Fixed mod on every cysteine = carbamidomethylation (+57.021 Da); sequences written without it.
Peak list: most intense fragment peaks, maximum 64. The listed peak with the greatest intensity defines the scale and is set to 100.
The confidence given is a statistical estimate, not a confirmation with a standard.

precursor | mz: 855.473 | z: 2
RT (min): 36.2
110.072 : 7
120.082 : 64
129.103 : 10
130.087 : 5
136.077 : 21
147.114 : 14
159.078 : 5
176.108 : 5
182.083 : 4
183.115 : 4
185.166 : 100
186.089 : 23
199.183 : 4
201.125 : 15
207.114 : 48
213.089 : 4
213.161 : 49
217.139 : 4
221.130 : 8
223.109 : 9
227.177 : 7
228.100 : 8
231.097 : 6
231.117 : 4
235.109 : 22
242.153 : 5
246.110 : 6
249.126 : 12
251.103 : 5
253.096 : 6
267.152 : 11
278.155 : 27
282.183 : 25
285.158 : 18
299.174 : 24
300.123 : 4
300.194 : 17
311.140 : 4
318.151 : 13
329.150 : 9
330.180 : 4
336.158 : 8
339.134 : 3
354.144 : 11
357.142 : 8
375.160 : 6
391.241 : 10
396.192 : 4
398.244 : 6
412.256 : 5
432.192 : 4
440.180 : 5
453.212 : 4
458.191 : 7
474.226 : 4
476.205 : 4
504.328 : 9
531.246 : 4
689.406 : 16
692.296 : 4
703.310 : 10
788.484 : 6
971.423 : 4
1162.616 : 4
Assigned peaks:
147.11,y1
278.16,y2
391.24,y3
504.33,y4
689.41,y6
1162.62,y11
213.16,b2
300.19,b3
129.10,y1-H2O
130.09,y1-NH3
282.18,b3-H2O
185.17,a2
159.08,int TG
183.12,int IS-H2O
186.09,int GQ
199.18,int LI-CO
201.13,int IS
207.11,int SF-CO
213.09,int TE-H2O
221.13,int FT-CO
227.18,int LI
228.10,int TGS-H2O
231.10,int TE
231.12,int FT-H2O
235.11,int SF
242.15,int QL
246.11,int TGS
249.13,int FT
285.16,int VGQ
299.17,int GQL
336.16,int SFT
398.24,int VGQL
412.26,int GQLI
120.08,imm(F)
Best candidate: VISFTGSTEVGQLIMK (0.99)
Mods: none; Formula: C76H128N18O24S; Theoretical neutral mass: 1708.9070 Da; Matched intensity: 76%; Bonds covered: 8 of 15; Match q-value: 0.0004; Observed mass: 1708.931 Da

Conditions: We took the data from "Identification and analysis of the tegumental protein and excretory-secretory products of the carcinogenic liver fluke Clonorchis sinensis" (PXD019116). The study's record names Rattus norvegicus and Clonorchis sinensis. Sample conditions: time: adult stage. Protease for the digest: trypsin. Instrument | LTQ Orbitrap Elite.